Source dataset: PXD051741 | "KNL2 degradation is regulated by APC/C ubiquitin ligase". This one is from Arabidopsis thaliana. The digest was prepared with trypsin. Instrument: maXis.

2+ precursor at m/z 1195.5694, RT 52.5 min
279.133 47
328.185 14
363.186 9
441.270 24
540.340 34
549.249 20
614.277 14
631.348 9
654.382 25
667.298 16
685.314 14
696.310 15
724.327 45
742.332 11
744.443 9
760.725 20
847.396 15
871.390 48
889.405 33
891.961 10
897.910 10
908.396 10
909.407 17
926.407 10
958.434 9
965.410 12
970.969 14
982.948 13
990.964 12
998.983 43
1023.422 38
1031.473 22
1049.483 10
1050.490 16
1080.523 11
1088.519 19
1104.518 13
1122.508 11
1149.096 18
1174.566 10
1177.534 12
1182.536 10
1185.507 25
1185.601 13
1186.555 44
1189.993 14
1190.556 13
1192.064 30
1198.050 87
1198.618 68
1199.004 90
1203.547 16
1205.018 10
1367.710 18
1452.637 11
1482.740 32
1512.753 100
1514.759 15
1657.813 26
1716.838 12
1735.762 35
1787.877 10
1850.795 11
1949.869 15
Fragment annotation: 328.185 = b3, 363.186 = y3, 441.270 = b4, 540.340 = b5, 549.249 = y5, 654.382 = b6, 696.310 = y6, 908.396 = y8, 1023.422 = y9, 1088.519 = y20(2+), 1186.555 = precursor-18(2+), 1367.710 = b13, 1482.740 = b14, 1850.795 = y17, 1949.869 = y18
Best match: DVLIVNPTSSNQVDPDFGESEK
Probability: 99%
Mods: none
Elemental formula: C102H160N26O40
Theoretical neutral mass: 2389.1285 Da
Share of listed intensity explained: 22%
Backbone bonds with an ion: 10 of 21